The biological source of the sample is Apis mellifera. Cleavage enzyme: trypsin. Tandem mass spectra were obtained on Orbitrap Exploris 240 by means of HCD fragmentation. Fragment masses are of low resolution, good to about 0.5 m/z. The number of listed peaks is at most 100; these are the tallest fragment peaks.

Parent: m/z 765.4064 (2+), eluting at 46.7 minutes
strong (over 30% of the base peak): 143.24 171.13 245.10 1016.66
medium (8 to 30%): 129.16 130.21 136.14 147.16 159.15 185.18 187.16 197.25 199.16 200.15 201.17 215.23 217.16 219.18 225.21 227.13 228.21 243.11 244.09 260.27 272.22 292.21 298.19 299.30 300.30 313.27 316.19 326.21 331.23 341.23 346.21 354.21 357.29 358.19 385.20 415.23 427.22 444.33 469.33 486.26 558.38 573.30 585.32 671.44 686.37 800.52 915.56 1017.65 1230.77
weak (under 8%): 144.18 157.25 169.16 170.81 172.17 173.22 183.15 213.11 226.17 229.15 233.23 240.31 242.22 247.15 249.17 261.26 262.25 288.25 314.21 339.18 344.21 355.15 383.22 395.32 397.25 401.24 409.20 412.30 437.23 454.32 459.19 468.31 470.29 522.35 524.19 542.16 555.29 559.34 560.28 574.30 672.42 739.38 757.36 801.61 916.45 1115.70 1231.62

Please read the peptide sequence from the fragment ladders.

The 2+ precursor ion, m/z 765.4064, has neutral mass 1528.798 Da.

Beginning at water plus a proton (19.018), read the y ions from the C-terminus:
y1 147.16: +128.14 = K/Q
y2 260.27: +113.11 = L/I
y3 331.23: +70.96 = A
y4 444.33: +113.10 = L/I
y5 558.38: +114.05 = N
y6 671.44: +113.06 = L/I
y7 800.52: +129.08 = E
y8 915.56: +115.04 = D
y9 1016.66: +101.10 = T
y10 1115.70: +99.04 = V
y11 1230.77: +115.07 = D
Going from the last y ion to the whole peptide (MH+): 299.04 = a mass that would fit L/I + W

From the N-terminus, the b series, with one proton (1.007) as its origin:
b2 171.13: +170.12 = a mass that would fit A + V, or G + L/I
b3 300.30: +129.17 = E
b4 415.23: +114.93 = D

That gives [170.12]EDVTDELNLAL(K/Q); these steps do not settle the rest. Leu and Ile weigh the same, so both are written L.

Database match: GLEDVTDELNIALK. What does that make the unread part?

170.12: GL, 170.106 by calculation
The peptide's calculated mass is 1528.798 Da.

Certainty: secure, 99%
Fragment assignments:
* 129.16 = y1-H2O
* 143.24 = a2
* 147.16 = y1
* 171.13 = b2
* 242.22 = y2-H2O
* 260.27 = y2
* 272.22 = a3
* 300.30 = b3
* 313.27 = y3-H2O
* 331.23 = y3
* 397.25 = b4-H2O
* 415.23 = b4
* 444.33 = y4
* 486.26 = a5
* 558.38 = y5
* 559.34 = y5 iso1
* 671.44 = y6
* 672.42 = y6 iso1
* 800.52 = y7
* 801.61 = y7 iso1
* 915.56 = y8
* 916.45 = y8 iso1
* 1016.66 = y9
* 1017.65 = y9 iso1
* 1115.70 = y10
* 1230.77 = y11
* 1231.62 = y11 iso1